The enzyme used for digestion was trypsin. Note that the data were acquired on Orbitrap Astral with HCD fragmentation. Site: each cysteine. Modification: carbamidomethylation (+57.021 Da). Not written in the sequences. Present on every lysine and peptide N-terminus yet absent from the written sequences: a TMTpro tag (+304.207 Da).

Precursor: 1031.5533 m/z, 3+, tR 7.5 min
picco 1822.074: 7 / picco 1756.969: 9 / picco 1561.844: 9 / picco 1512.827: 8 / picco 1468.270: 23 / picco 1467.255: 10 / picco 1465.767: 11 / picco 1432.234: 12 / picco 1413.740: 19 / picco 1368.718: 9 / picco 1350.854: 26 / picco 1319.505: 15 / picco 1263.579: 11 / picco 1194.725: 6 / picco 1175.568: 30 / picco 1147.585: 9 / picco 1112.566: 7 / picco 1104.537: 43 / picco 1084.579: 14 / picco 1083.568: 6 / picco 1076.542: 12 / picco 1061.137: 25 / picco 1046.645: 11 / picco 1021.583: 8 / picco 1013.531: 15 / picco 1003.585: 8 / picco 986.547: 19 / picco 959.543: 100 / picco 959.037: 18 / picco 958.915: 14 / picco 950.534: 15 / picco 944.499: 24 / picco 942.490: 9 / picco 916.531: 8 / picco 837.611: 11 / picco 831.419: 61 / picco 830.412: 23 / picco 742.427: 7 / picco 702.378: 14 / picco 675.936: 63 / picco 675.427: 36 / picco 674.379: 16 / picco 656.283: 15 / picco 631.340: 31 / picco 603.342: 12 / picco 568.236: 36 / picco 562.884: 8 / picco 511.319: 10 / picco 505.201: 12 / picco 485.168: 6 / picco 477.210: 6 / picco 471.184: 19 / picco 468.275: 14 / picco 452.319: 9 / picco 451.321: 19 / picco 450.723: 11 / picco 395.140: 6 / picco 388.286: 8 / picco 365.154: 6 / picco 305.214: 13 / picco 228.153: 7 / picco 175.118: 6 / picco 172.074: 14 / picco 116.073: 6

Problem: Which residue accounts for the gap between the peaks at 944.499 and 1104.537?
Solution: Spacing 160.038 -> cysteine (C) with carbamidomethylation, residue mass 160.031.

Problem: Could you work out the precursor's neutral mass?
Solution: First m/z − 1.00728, then × 3: 3091.638 Da.

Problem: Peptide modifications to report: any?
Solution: None.

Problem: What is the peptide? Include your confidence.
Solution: YYAELCAPPGNSDPEQLKK
Confidence: 0.99
Also possible: none in contention

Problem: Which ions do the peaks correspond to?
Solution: y1+ 451.32 | y4++ 562.88 | y6+ 1350.85 | y6++ 675.94 | y12++ 959.54 | b1+ 468.28 | b2+ 631.34 | b3+ 702.38 | b4+ 831.42 | b5+ 944.50 | b6+ 1104.54 | b7+ 1175.57 | y12-H2O++ 950.53 | y13-NH3++ 986.55 | a2+ 603.34 | a3+ 674.38 | a6+ 1076.54 | PGNSD internal 471.18 | PPGNSD internal 568.24 | tag ion 305.21